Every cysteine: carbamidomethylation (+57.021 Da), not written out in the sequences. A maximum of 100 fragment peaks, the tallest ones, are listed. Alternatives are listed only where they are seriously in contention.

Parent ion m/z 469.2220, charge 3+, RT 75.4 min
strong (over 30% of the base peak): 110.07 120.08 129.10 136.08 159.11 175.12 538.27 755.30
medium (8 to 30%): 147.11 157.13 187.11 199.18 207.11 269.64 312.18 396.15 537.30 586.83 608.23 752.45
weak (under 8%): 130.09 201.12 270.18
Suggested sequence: HEEPDFIPEHR
Reliability: 99%
Modifications: none
Formula: C62H88N18O20
Calculated mass: 1404.6422 Da
Precursor error: +1.4 ppm
Backbone bonds with an ion: 6 of 10
Source protein: DEAD-box ATP-dependent RNA helicase RhpA (rhlE-I, Q88DQ7)
Residues: 370-380
Precursor neutral mass: 1404.644 Da
Order not fixed by the main ion series: H1-E3, P4-D5, P8-E9
Labelled peaks:
110.07: imm. H
120.08: imm. F
175.12: y1
269.64: y4^2+
312.18: y2
396.15: b3
538.27: y4
608.23: b5
755.30: b6

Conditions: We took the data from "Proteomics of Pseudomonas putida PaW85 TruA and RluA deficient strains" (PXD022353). The sample was prepared from Pseudomonas putida KT2440. Experimental condition: strain: PaW85 (KT2440 isogenic); material: whole cells; genotype: rluA deletion; medium: M9 glucose + casamino acids; time: mid-log phase. Proteolytic enzyme: trypsin. Analysis was carried out on LTQ Orbitrap XL.